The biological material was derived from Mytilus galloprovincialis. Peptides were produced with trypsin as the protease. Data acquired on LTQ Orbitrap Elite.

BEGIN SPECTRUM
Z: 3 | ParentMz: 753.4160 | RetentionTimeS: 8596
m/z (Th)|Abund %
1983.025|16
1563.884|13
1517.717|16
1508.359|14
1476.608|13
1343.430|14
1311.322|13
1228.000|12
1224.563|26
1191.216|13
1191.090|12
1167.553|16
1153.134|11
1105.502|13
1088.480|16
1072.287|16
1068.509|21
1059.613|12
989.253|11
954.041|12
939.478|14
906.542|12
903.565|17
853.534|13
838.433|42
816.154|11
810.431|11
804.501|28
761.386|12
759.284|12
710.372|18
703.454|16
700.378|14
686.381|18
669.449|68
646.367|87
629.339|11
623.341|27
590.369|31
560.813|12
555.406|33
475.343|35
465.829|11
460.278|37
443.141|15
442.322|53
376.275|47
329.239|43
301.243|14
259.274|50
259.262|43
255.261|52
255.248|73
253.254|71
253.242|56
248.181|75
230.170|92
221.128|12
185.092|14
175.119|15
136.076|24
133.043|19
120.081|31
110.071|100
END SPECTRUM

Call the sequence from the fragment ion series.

At charge 3+, a precursor m/z of 753.4160 gives a neutral mass of 2257.226 Da.

y ions read from the C-terminal end; the starting point is water plus a proton (19.018):
y1 376.275: +357.257 = K(+229.16)
y2 475.343: +99.068 = V
y3 590.369: +115.026 = D
y4 703.454: +113.085 = L/I
y5 804.501: +101.047 = T
y6 903.565: +99.064 = V
Last y ion to MH+: 1354.67 = a gap of unknown composition

b-ion ladder, read starting at the N-terminus, from a single proton (1.007):
b1 329.239: +328.232 = V with the terminal +229.16
b2 460.278: +131.039 = M
b3 623.341: +163.063 = Y
b4 710.372: +87.031 = S
b5 838.433: +128.061 = Q
b6 939.478: +101.045 = T

Between the cleavages of b 939.478 and y 903.565, by the precursor mass: 416.20 = a gap of unknown composition

Putting the steps together: (+229.16)-VMYSQT[416.20 Da]VTLDVK(+229.16). This is not a full sequence. Mass does not tell L from I, so L stands for either.

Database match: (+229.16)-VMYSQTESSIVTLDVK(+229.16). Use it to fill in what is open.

416.20 = ESSI (calculated 416.191)
The peptide's calculated mass is 2257.228 Da.

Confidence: secure
Peak annotations: y1 (376.28) | y2 (475.34) | y3 (590.37) | y4 (703.45) | y5 (804.50) | y6 (903.57) | b1 (329.24) | b2 (460.28) | b3 (623.34) | b4 (710.37) | b5 (838.43) | b6 (939.48) | b9-H2O (1224.56) | a1 (301.24) | a5 (810.43) | imm Y (136.08) | cleaved tag (230.17)